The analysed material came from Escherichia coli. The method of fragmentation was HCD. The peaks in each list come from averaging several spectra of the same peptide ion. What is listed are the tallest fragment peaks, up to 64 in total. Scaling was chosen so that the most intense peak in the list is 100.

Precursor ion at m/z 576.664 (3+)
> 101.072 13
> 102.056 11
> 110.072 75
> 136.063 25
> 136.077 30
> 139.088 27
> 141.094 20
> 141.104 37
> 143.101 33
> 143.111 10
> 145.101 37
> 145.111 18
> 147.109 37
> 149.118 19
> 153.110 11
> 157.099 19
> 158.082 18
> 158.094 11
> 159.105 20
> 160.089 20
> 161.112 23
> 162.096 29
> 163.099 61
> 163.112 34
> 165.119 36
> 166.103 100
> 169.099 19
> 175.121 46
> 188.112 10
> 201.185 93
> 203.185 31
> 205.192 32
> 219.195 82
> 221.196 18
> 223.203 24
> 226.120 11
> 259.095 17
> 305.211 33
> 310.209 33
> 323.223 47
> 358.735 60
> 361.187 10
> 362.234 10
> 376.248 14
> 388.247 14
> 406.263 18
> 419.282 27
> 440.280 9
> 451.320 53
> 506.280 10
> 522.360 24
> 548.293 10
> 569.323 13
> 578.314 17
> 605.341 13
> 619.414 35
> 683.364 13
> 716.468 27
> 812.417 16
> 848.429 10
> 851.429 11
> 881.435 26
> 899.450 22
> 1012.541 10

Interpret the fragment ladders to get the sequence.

The neutral mass calculated from the precursor m/z 576.664 and charge 3+ is 1726.970 Da.

Reading the y ions from the C-terminus, with water plus a proton (19.018) as the start:
y1 451.320: +432.302 = K(+304.21)
y2 522.360: +71.040 = A
y3 619.414: +97.054 = P
y4 716.468: +97.054 = P
From the final y ion to the whole peptide (MH+): 1011.51 = unidentified residues

Beginning at a proton (1.007), read the b ions from the N-terminus:
b1 406.263: +405.256 = T with the terminal +304.21
b2 569.323: +163.060 = Y
b3 683.364: +114.041 = N
b4 812.417: +129.053 = E
b5 899.450: +87.033 = S
b6 1012.541: +113.091 = L/I

Matched to [iTRAQ8plex]-TYNESLPPAK[iTRAQ8plex], 1726.972 Da calc. Caveat: nothing in these steps tells L from I.

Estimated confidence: confident
Identified fragments: 102.056 (imm. E), 136.077 (imm. Y), 305.211 (intact tag), 310.209 (y(3)²⁺), 358.735 (y(4)²⁺), 406.263 (b(1)), 451.320 (y(1)), 522.360 (y(2)), 569.323 (b(2)), 619.414 (y(3)), 683.364 (b(3)), 716.468 (y(4)), 812.417 (b(4)), 881.435 (b(5)-H2O), 899.450 (b(5)), 1012.541 (b(6))